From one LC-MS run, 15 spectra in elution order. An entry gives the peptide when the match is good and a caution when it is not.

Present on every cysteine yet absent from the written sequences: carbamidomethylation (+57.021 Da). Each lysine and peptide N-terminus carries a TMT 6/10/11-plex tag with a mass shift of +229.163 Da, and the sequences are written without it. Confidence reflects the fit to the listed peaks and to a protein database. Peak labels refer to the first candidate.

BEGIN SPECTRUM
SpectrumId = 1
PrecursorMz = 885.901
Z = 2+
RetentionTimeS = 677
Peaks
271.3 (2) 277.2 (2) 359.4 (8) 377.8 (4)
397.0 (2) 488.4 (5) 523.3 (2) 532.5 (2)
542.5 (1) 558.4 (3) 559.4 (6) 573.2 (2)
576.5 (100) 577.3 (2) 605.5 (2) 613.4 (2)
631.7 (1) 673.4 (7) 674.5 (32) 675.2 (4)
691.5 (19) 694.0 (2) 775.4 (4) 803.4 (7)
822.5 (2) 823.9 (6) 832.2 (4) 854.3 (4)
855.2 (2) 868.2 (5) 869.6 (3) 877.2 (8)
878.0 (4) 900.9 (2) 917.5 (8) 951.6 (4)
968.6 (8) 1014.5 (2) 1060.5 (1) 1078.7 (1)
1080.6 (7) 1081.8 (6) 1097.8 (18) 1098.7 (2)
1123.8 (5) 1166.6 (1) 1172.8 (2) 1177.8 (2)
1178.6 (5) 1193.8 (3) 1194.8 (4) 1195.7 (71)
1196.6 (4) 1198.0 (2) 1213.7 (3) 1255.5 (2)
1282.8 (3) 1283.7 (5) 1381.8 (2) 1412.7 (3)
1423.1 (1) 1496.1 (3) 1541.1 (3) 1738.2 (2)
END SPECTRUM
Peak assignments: y5 576.5, y6 691.5, y8 968.6, y9 1097.8, y11 1283.7, y12 1412.7, b1 359.4, b2 488.4, b4 674.5, b5 803.4, b6 917.5, b8 1195.7, b10 1381.8, y5-H2O 558.4, y6-H2O 673.4, y8-NH3 951.6, b8-NH3 1178.6, p-H2O++ 877.2, y5 13C 577.3, y9 13C 1098.7, b8 13C 1196.6
Possible peptides:
  EEADENYN[+0.9840]SVNTR, 98%
Modifications: deamidation on N8
Elemental formula: C69[13C]4H112N19[15N]O31
Monoisotopic mass: 1769.7907 Da
Bond coverage: 8 of 12
Protein match: Syntaxin-4 (Stx4, P70452)
Organism: Mus musculus
Neutral mass: 1769.787 Da
Residues the ladder does not order: A3-D4, S9-V10, N11-R13

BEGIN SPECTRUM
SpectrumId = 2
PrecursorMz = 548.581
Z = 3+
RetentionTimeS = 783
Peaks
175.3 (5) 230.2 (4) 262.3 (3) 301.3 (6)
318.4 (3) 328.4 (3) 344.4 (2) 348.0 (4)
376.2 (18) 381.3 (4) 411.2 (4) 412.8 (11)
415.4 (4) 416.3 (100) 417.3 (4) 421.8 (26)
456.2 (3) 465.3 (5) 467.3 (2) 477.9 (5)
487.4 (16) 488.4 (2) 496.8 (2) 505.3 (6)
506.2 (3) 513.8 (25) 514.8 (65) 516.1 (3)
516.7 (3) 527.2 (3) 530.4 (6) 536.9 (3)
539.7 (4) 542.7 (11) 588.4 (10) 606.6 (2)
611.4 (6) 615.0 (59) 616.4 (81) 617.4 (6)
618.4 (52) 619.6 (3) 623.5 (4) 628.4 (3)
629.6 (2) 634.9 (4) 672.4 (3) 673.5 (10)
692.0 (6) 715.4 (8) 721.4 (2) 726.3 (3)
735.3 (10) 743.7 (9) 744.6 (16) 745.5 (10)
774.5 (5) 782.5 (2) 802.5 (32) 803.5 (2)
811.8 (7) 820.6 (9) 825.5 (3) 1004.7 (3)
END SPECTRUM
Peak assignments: y1 175.3, y2 262.3, y3 376.2, y4 505.3, y5 618.4, y7 820.6, y9++ 514.8, y11++ 615.0, y12++ 672.4, b1 301.3, b2 416.3, b3 487.4, b4 616.4, b5 673.5, b6++ 412.8, b8++ 513.8, b10++ 634.9, b11++ 692.0, b12++ 735.3, y6-H2O 715.4, a4 588.4, p-H2O+++ 542.7, b2 13C 417.3, b3 13C 488.4, y4 13C 506.2, b4 13C 617.4
Possible peptides:
  ADAEGESDLENSR with a sodium ion in place of a proton (+21.982 Da); the site is not settled, 90%
Protein match: Talin-1 (Tln1, P26039)
Organism: Mus musculus
Neutral mass: 1642.721 Da

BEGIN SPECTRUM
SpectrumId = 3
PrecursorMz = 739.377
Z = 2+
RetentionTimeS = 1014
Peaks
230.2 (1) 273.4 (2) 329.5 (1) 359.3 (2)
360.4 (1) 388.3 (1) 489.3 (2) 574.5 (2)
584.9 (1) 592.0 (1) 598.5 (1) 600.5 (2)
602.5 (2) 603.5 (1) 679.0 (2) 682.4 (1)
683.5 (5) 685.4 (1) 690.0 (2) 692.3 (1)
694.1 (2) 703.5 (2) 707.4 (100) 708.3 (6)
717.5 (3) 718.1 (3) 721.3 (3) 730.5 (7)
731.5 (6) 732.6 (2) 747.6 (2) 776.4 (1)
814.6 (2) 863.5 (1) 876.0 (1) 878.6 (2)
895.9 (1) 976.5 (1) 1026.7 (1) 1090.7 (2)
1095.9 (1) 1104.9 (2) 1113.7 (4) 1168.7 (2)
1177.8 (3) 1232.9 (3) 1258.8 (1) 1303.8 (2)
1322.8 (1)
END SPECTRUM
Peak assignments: y10 1177.8, b9 1232.9
Possible peptides:
  ASTIEM[+15.9949]PQ[+0.9840]QAR, 60%
  ASTIEM[+15.9949]PQQ[+0.9840]AR, 25%
  other, 15%
Positional isomers that this scan does not fully resolve.
Protein match: Phospholamban (Pln, P61014)
Organism: Mus musculus
Neutral mass: 1476.739 Da

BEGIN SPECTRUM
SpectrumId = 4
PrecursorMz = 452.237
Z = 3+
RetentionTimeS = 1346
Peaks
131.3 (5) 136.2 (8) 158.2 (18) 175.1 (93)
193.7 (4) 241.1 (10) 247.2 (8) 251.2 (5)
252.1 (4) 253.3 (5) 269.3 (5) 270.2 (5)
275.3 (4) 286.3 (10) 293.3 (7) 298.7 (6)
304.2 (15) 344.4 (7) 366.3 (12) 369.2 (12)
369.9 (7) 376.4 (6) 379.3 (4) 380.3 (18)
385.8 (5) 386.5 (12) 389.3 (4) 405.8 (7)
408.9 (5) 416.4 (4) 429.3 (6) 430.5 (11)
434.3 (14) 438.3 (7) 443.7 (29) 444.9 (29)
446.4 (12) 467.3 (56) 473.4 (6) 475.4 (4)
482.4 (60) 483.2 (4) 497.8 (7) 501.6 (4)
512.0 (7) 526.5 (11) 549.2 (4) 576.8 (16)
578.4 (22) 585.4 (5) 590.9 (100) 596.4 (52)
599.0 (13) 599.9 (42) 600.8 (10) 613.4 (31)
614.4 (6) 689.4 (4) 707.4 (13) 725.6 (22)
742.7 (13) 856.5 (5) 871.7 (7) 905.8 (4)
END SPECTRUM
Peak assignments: y1 175.1, y2 304.2, y3 467.3, y4 596.4, y4++ 298.7, y6 856.5, b1 386.5, b4++ 380.3, b5++ 444.9, b6++ 526.5, b7++ 590.9, y1-NH3 158.2, y2-H2O 286.3, y4-H2O 578.4, b2-NH3 482.4, b3-NH3 613.4, p-H2O+++ 446.4, immonium Y 136.2, b2-NH3 13C 483.2, b3-NH3 13C 614.4
Possible peptides:
  RLMEEYER, 99%
Modifications: only the fixed ones
Elemental formula: C55[13C]4H96N15[15N]O18S
Monoisotopic mass: 1353.6914 Da
Bond coverage: 6 of 7
Protein match: Alpha-actinin-2 (Actn2, Q9JI91)
Organism: Mus musculus
Neutral mass: 1353.689 Da
Termini: one end was not made by the enzyme
Residues the ladder does not order: M3-E4

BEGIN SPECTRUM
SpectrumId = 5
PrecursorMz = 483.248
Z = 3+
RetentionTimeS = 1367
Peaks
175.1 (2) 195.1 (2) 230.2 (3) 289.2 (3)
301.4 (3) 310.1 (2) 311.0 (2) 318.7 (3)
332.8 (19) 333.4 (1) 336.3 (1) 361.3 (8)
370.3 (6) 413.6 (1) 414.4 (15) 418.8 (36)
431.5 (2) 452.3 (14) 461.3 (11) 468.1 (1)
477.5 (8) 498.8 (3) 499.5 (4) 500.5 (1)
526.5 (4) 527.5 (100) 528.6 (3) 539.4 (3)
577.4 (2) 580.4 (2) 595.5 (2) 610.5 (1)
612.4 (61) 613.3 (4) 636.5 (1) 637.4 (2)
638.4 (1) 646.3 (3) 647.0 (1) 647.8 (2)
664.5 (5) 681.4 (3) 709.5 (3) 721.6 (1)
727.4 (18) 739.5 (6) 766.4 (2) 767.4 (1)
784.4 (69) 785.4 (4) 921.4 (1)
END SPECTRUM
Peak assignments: y1 175.1, y2 289.2, y3 452.3, y4 612.4, y5 727.4, y6 784.4, y7 921.4, y7++ 461.3, b1 301.4, b2 414.4, b3 527.5, b4 664.5, b4++ 332.8, b5 721.6, b5++ 361.3, b6++ 418.8, b7++ 498.8, a3 499.5, b3 13C 528.6, y4 13C 613.3, y6 13C 785.4
Possible peptides:
  ALLHGN[+0.9840]CYNR, 99%
Modifications: deamidation on N6
Elemental formula: C59[13C]4H99N18[15N]O18S
Monoisotopic mass: 1446.7241 Da
Bond coverage: 9 of 9
Protein match: Carnitine O-palmitoyltransferase 1, muscle isoform (Cpt1b, Q924X2)
Organism: Mus musculus
Neutral mass: 1446.722 Da
Residues the ladder does not order: none

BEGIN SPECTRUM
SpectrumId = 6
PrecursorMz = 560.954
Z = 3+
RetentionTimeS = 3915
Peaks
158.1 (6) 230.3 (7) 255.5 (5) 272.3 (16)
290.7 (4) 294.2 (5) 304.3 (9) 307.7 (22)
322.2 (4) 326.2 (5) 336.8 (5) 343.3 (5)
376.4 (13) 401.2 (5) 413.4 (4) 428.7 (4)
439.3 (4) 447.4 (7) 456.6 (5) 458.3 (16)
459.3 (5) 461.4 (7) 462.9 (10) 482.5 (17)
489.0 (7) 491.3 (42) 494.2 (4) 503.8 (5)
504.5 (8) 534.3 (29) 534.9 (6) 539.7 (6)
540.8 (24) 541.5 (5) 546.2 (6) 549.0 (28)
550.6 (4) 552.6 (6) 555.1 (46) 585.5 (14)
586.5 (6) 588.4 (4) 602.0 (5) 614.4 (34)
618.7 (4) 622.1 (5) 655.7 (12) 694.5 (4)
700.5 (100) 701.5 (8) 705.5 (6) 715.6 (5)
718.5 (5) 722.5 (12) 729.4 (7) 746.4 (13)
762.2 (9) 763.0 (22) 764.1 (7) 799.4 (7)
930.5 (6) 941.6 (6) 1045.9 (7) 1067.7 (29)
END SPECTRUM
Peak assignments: y2 272.3, y4 614.4, y4++ 307.7, y5++ 376.4, y7++ 491.3, y8++ 549.0, b1 343.3, b3 585.5, b4 700.5, b6 930.5, b7 1067.7, b7++ 534.3, b9++ 705.5, y7-H2O++ 482.5, p-H2O+++ 555.1, b3 13C 586.5, b4 13C 701.5
Possible peptides:
  LIEDTEDWRPR, carrying a sodium ion in place of a proton (+21.982 Da) at an undetermined site, 90%
Protein match: PDZ and LIM domain protein 5 (Pdlim5, Q8CI51)
Organism: Mus musculus
Neutral mass: 1679.840 Da

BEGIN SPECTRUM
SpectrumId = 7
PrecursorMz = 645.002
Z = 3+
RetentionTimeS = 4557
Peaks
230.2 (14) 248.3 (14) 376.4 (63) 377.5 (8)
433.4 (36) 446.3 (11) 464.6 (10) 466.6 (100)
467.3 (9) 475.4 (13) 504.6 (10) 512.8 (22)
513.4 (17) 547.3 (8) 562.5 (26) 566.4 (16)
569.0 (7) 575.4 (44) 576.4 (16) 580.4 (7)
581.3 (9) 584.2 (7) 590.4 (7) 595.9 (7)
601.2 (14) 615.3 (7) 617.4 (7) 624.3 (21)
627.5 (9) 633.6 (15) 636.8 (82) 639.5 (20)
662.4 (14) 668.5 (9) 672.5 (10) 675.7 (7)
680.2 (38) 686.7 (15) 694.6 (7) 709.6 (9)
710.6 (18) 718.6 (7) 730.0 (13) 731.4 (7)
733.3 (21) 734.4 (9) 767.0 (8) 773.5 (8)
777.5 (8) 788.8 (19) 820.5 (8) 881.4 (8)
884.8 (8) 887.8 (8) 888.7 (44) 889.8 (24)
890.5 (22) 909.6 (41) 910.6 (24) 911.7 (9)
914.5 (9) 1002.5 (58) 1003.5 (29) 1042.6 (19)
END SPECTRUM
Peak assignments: y1 376.4, y2 475.4, y3 562.5, y4 675.7, y6 909.6, y9++ 601.2, y10++ 636.8, y11++ 680.2, b2 446.3, b3 575.4, b4 662.4, b5 733.3, b8++ 512.8, b11++ 686.7, b12++ 730.0, y10-H2O++ 627.5, a3 547.3, y1 13C 377.5, b3 13C 576.4, b5 13C 734.4, y6 13C 910.6
Possible peptides:
  ESESAPGDFSLSVK plus a sodium ion in place of a proton (+21.982 Da), site not determined, 90%
Protein match: Growth factor receptor-bound protein 2 (Grb2, Q60631)
Organism: Mus musculus
Neutral mass: 1931.984 Da

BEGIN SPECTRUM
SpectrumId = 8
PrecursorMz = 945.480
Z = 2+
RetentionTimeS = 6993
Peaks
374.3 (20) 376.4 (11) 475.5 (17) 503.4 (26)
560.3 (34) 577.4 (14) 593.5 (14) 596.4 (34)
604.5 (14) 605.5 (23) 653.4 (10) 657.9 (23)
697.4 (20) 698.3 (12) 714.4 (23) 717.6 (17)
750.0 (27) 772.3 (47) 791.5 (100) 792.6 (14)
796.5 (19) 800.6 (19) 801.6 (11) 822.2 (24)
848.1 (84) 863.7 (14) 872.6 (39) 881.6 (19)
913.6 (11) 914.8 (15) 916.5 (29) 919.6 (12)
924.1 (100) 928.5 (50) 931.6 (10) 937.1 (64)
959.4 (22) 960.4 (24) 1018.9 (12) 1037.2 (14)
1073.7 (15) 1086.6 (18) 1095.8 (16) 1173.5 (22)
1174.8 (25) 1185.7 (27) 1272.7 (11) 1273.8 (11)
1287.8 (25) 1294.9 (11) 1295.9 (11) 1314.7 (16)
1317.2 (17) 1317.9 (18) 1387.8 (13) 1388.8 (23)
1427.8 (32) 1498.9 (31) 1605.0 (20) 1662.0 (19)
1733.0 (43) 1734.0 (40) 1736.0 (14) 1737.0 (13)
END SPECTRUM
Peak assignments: y5 596.4, y6 697.4, y7 796.5, y8 959.4, y10 1173.5, y12 1387.8, b2 374.3, b3 503.4, b4 604.5, b5 717.6, b7 931.6, b6-H2O 800.6, b7-H2O 913.6, y6 13C 698.3, b6-H2O 13C 801.6
Possible peptides:
  GSETLTLYVTPEVTE with a sodium ion in place of a proton (+21.982 Da) (unlocalised), 90%
Protein match: Serine protease HTRA2, mitochondrial (Htra2, Q9JIY5)
Organism: Mus musculus
Neutral mass: 1888.945 Da

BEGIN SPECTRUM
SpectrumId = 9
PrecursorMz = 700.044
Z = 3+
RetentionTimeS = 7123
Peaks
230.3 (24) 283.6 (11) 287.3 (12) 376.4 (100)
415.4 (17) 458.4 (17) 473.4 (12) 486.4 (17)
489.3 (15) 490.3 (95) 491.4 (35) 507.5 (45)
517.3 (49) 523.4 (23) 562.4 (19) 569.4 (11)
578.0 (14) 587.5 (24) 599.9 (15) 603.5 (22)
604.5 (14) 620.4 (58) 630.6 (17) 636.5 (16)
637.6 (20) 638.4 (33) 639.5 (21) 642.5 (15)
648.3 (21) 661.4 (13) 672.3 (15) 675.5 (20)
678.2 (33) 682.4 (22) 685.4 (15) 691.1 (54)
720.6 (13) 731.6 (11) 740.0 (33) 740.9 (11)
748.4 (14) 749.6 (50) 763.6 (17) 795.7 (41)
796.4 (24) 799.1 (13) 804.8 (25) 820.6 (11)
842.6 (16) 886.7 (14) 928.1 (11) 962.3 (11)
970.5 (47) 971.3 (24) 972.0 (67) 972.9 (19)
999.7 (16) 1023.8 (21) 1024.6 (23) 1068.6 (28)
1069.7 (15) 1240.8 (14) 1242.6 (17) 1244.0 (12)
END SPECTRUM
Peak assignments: y1 376.4, y2 507.5, y3 620.4, y4 749.6, y9++ 642.5, y13++ 842.6, b1 287.3, b2 415.4, b3 486.4, b4 587.5, b7 886.7, b8 999.7, b10++ 599.9, b11++ 675.5, b12++ 740.0, y3-NH3 603.5, b4-H2O 569.4, b5-NH3 685.4, a3 458.4
Possible peptides:
  GQATDIAIQAEEIMK, carrying a sodium ion in place of a proton (+21.982 Da) at an undetermined site, 90%
Protein match: ATP-dependent Clp protease proteolytic subunit, mitochondrial (Clpp, O88696)
Organism: Mus musculus
Neutral mass: 2097.110 Da

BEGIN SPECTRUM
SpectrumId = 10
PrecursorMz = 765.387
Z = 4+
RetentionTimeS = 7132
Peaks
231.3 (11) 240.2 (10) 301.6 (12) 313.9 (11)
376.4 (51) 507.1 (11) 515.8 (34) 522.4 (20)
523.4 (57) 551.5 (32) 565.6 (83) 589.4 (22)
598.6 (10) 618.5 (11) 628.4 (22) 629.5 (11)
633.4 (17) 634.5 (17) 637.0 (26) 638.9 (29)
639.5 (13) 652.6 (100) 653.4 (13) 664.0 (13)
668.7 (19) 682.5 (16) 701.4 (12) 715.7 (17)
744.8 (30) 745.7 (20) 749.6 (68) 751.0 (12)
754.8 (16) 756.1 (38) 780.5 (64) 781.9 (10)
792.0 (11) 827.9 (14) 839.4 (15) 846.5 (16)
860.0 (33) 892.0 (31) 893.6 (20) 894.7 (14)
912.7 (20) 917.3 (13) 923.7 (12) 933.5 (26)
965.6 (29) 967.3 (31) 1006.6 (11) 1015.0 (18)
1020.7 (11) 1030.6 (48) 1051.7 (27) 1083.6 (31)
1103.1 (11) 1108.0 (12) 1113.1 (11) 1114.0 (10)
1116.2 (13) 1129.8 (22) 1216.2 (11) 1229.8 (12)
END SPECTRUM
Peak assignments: no assignments
Possible peptides: none found
Neutral mass: 3057.519 Da

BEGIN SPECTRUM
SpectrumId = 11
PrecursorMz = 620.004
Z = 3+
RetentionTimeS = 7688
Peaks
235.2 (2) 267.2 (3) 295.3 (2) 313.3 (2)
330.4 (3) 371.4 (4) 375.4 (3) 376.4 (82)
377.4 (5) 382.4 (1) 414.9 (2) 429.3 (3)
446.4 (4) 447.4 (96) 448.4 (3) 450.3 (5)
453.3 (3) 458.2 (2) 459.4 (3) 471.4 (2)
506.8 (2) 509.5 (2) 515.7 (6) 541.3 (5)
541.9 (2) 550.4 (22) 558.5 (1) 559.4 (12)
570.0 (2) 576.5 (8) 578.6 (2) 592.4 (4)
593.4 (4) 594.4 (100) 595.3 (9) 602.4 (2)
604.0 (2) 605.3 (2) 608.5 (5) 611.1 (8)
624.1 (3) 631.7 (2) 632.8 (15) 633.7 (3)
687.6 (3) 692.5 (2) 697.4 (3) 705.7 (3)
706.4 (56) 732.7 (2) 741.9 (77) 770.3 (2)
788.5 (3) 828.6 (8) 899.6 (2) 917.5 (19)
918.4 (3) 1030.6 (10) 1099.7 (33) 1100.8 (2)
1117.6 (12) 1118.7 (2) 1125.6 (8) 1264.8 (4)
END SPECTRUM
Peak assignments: y1 376.4, y2 447.4, y3 594.4, y4++ 371.4, y5 828.6, y5++ 414.9, y6++ 471.4, b4 687.6, b5 788.5, b6 917.5, b6++ 459.4, b7 1030.6, b8 1117.6, b8++ 559.4, b9 1264.8, b9++ 632.8, b10++ 706.4, b11++ 741.9, y2-H2O 429.3, y3-H2O 576.5, b6-H2O++ 450.3, b8-H2O 1099.7, b8-H2O++ 550.4, b10-H2O++ 697.4, y1 13C 377.4, y2 13C 448.4, y3 13C 595.3, b6 13C 918.4, b8-H2O 13C 1100.8, b8 13C 1118.7
Possible peptides:
  LDNN[+0.9840]TELSFFAK, 55%
  LDN[+0.9840]NTELSFFAK, 45%
Positional isomers that this scan does not fully resolve.
Protein match: Isocitrate dehydrogenase [NADP] cytoplasmic (Idh1, O88844)
Organism: Mus musculus
Neutral mass: 1856.990 Da

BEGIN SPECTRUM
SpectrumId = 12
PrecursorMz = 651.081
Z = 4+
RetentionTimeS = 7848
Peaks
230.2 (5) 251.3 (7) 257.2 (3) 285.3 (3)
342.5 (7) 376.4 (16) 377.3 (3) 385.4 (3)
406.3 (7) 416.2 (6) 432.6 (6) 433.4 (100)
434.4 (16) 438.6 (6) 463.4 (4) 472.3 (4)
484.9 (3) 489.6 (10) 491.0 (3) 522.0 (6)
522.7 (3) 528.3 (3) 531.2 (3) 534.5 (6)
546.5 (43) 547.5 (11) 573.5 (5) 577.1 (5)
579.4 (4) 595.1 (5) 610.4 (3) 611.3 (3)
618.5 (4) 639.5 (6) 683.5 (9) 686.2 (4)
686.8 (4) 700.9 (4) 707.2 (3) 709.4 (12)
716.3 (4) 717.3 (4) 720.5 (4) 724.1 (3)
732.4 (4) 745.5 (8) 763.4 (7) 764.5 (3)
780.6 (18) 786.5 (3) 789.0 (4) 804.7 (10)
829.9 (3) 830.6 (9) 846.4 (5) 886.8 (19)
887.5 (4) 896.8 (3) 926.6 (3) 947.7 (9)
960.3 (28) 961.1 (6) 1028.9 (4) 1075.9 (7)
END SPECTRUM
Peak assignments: y1 376.4, y2 433.4, y3 546.5, y4 683.5, y5 830.6, y12++ 804.7, b4 709.4, b12++ 780.6, b14++ 886.8, b15++ 960.3, y1 13C 377.3, y2 13C 434.4, y3 13C 547.5
Possible peptides:
  SMTCPSTGLEEDVLFHIGK plus a sodium ion in place of a proton (+21.982 Da), site not determined, 90%
Protein match: 2-oxoglutarate dehydrogenase complex component E1 (Ogdh, Q60597)
Organism: Mus musculus
Neutral mass: 2600.295 Da

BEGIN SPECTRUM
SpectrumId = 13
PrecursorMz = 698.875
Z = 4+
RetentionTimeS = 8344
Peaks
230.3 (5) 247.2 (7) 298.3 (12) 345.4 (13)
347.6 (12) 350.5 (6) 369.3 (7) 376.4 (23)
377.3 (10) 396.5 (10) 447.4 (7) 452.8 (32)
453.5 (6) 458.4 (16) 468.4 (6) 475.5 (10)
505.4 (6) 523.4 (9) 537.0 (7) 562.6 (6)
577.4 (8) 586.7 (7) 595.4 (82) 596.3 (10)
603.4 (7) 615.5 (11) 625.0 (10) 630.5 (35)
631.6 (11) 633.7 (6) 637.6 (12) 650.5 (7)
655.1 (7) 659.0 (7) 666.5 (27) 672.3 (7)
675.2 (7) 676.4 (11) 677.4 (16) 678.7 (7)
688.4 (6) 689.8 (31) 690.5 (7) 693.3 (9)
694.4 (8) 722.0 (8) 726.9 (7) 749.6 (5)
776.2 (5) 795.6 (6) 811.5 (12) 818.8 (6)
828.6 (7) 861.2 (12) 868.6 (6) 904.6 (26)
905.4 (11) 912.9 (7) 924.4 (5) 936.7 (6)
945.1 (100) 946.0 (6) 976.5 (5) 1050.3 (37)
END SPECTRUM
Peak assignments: no assignments
Possible peptides: no peptide assigned
Neutral mass: 2791.471 Da

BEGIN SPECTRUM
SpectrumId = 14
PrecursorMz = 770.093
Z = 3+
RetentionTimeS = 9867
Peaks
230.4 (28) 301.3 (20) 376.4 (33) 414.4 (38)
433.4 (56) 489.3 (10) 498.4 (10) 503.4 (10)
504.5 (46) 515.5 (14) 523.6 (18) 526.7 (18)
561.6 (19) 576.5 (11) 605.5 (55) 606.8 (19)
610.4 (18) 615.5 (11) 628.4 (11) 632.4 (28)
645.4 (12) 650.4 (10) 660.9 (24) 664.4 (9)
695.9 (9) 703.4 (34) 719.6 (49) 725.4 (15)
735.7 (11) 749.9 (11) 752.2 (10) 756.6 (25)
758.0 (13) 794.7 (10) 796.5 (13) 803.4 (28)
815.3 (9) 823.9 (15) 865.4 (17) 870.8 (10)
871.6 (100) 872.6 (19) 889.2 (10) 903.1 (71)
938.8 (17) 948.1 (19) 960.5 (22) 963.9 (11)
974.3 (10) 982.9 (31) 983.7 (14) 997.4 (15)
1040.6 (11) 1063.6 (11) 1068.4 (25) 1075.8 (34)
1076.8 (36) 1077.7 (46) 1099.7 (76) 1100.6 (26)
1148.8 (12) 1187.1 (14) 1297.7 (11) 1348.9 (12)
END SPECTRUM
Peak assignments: no assignments
Possible peptides: no confident match
Neutral mass: 2307.257 Da

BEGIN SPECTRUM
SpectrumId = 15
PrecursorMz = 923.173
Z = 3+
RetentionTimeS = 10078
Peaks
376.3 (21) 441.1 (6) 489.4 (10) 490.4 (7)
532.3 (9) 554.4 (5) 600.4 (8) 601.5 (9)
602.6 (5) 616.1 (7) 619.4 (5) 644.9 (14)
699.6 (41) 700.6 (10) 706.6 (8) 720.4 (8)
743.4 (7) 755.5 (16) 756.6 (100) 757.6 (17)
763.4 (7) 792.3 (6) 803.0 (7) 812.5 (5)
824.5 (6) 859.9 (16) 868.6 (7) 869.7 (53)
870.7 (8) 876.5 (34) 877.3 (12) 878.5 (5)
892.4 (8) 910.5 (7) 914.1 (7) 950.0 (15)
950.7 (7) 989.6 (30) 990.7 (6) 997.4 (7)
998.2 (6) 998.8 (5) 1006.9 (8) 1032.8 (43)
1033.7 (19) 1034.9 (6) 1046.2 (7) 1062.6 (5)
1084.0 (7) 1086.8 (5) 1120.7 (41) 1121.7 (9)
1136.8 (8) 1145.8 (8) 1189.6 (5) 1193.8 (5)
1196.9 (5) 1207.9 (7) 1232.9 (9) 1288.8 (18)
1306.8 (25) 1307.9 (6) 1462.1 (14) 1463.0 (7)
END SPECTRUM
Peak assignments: y1 376.3, y2 489.4, y4 699.6, y5 756.6, y6 869.7, y7 1032.8, y8 1145.8, y9 1232.9, y13++ 824.5, b3 532.3, b4 619.4, b5 720.4, b7 876.5, b8 989.6, b9 1120.7, b11 1306.8, b15++ 868.6, b16++ 950.0, b17++ 1006.9, b21++ 1196.9, b10-H2O 1189.6, b11-H2O 1288.8, b11-H2O++ 644.9, b14-H2O++ 803.0, y4 13C 700.6, y5 13C 757.6, y6 13C 870.7, b7 13C 877.3, b8 13C 990.7, y7 13C 1033.7, b9 13C 1121.7, b11 13C 1307.9
Possible peptides:
  ACASTGVIMSVNN[+0.9840]SLYLGPILK, 55%
  ACASTGVIMSVN[+0.9840]NSLYLGPILK, 40%
Positional isomers that this scan does not fully resolve.
Protein match: Short-chain specific acyl-CoA dehydrogenase, mitochondrial (Acads, Q07417)
Organism: Mus musculus
Neutral mass: 2766.497 Da

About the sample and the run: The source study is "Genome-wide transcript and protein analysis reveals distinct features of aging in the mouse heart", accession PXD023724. Source species: Mus musculus. Cross-sectional aging study of hearts from genetically diverse Diversity Outbred mice at 6, 12 and 18 months of age, combining transcriptome and TMT proteome data to find age-related changes and genetic loci modulating them. Ten mice of mixed age and sex were labelled per TMT 10-plex batch, and each batch was fractionated. Conditions of this sample: strain: Diversity Outbred; material: heart; mixed in run: 10 mice of ages 6, 12 and 18 months, both sexes. Protease for the digest: trypsin. Instrument: Orbitrap Fusion; fragmentation: CID. Fragment masses are of low resolution, good to about 0.5 m/z.